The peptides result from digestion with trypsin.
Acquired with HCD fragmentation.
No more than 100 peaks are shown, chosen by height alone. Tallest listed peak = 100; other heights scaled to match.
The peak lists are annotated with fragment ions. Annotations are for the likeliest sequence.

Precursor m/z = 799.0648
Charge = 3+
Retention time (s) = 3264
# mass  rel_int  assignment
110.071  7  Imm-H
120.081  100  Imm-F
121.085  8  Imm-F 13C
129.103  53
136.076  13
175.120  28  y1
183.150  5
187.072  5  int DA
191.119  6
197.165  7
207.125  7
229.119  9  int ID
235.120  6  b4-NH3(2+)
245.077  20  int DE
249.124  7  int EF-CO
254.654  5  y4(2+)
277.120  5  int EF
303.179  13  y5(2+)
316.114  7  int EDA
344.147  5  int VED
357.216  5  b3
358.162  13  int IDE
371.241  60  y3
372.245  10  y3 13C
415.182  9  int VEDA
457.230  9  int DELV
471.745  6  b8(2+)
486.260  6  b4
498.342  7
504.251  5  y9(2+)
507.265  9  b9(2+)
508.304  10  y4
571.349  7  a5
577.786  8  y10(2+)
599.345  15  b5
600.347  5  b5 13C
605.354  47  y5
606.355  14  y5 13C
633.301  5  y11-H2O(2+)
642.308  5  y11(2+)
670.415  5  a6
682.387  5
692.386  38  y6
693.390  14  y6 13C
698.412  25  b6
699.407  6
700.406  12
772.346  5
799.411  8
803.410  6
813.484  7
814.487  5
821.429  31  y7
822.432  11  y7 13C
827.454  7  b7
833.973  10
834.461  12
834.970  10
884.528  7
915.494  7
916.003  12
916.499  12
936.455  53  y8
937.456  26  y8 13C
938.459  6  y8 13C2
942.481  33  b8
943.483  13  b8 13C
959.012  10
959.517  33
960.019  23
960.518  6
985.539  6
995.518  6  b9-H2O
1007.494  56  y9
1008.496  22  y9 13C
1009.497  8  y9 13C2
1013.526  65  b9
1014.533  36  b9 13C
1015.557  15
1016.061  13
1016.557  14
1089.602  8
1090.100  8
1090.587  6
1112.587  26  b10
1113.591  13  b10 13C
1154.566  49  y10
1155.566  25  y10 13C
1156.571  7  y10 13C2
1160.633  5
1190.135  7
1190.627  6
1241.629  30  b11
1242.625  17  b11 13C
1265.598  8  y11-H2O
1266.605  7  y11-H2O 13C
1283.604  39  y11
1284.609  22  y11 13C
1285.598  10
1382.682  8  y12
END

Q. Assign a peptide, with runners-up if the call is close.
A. KIDELVEDAVEFADESPHPVR
Certainty: high, 99%
Apparently also in the isolation window: RVTELTLAEFLSYGPQREESVTGKPLLR (4+), giving y4 at 498.34 | b6 at 700.41 | b7 at 813.48 | b8 at 884.53 | b10 at 1160.63